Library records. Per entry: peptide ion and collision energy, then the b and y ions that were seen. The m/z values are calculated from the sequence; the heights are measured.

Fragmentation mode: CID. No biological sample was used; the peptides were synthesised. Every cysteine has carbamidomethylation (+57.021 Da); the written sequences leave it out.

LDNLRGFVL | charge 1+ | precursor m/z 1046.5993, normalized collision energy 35
[818.488] 100 (y7+)
[933.515] 17 (y8+)
[915.505] 11 (b8+)
[612.346] 8 (b5+)
[704.445] 3 (y6+)
[816.436] 3 (b7+)
[591.361] 2 (y5+)
[669.368] 2 (b6+)